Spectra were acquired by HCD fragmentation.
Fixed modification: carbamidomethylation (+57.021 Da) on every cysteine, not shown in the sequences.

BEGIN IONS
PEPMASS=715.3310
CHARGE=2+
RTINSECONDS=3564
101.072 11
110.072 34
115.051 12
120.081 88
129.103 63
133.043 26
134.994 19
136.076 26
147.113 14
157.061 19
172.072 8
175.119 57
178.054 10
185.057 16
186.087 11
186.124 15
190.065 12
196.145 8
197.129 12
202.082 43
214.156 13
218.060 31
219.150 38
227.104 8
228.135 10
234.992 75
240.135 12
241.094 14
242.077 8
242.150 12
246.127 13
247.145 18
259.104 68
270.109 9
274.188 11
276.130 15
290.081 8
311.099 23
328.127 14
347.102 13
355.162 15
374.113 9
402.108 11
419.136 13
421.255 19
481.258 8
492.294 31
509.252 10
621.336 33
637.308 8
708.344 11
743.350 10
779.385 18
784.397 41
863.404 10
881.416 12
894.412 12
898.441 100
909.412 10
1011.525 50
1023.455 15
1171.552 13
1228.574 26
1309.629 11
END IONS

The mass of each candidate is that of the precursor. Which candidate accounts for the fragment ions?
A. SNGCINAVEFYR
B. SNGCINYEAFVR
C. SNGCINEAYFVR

B: SNGCINYEAFVR. b and y ion matches: 9 for A, 13 for B and 11 for C.

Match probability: 0.99
Fragment matches:
120.081,immonium F
133.043,immonium C(cam)
136.076,immonium Y
172.072,internal-NG
175.119,y1
185.057,b2-NH3
190.065,internal-GC-CO
202.082,b2
218.060,internal-GC
219.150,internal-FV-CO
228.135,internal-IN
241.094,b3-H2O
242.077,b3-NH3
247.145,internal-FV
259.104,b3
274.188,y2
402.108,b4-NH3
419.136,b4
421.255,y3
492.294,y4
621.336,y5
784.397,y6
881.416,y7-NH3
898.441,y7
1011.525,y8
1171.552,y9
1228.574,y10